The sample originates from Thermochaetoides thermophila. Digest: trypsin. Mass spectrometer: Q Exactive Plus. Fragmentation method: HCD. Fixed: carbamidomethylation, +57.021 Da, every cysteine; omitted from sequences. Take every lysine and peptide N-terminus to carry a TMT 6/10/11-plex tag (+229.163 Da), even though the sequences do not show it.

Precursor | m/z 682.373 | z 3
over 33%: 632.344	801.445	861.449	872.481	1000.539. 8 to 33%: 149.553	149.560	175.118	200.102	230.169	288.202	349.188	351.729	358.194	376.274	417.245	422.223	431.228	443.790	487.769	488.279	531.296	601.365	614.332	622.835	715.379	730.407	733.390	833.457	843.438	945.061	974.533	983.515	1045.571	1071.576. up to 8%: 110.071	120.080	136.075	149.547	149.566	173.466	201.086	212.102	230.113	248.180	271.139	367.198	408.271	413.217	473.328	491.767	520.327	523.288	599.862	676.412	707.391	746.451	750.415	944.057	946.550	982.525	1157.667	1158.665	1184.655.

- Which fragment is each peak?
  175.118 y1 | 200.102 int AQ | 201.086 int AE | 212.102 int TQ-H2O | 230.113 int TQ | 230.169 tag ion | 271.139 int AQA | 288.202 y2 | 417.245 y3 | 488.279 y4 | 491.767 y9-H2O 2+ | 531.296 b3 | 601.365 y5 | 614.332 b4-H2O | 632.344 b4 | 707.391 y13 2+ | 715.379 b5-H2O | 730.407 y6 | 733.390 b5 | 801.445 y7 | 833.457 a6 | 843.438 b6-H2O | 861.449 b6 | 872.481 y8 | 974.533 b7 | 982.525 y9-H2O | 983.515 y9-NH3 | 1000.539 y9 | 1045.571 b8 | 1071.576 y10 | 1184.655 y11

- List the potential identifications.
  ATETTQLAQAAEIAELR
Match confidence: firm